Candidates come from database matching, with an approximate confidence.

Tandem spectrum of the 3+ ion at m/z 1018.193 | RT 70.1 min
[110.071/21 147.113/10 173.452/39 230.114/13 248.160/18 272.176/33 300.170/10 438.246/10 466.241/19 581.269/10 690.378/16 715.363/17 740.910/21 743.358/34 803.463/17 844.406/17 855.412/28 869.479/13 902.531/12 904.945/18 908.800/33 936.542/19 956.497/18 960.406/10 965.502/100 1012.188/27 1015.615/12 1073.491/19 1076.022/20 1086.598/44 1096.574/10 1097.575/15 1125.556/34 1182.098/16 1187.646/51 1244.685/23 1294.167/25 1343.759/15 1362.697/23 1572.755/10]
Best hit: AGTVHDDTYIIESGLHVNDLVITNNLTK
Confidence: confident, 99%
Mods: none; Formula: C133H214N36O46; Calculated monoisotopic mass: 3051.5513 Da; Matched intensity: 51%; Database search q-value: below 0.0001; Protein: RND efflux system, membrane fusion protein CmeA (SMUL_1359, A0AA86AKT9); Species: Sulfurospirillum multivorans; Stretches of unproven order: A1-T3, D7-Y9, I11-E12, S13-L15, N18-D19, T23-L26
Peak identities: {"147.11": "y(1)", "248.16": "y(2)", "690.38": "y(6)", "803.46": "y(7)", "902.53": "y(8)", "1015.62": "y(9)", "1244.69": "y(11)", "1343.76": "y(12)", "740.91": "y(13)^2", "869.48": "y(16)^2", "1294.17": "y(23)^2", "1362.70": "y(24)^2", "230.11": "b(3)", "466.24": "b(5)", "581.27": "b(6)", "960.41": "b(9)", "1073.49": "b(10)", "1572.76": "b(15)", "855.41": "b(16)^2", "904.95": "b(17)^2", "1076.02": "b(20)^2", "1125.56": "b(21)^2", "1182.10": "b(22)^2", "438.25": "a(5)", "1012.19": "parent-H2O^3", "110.07": "immonium H"}

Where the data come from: Species listed for the study: Sulfurospirillum multivorans and Sulfurospirillum cavolei NBRC 109482. Recorded for this sample: material: cells; extract: crude extract, short SDS gel cleanup. Proteins were cut into peptides with trypsin. Spectra from Orbitrap Fusion, fragmentation method HCD.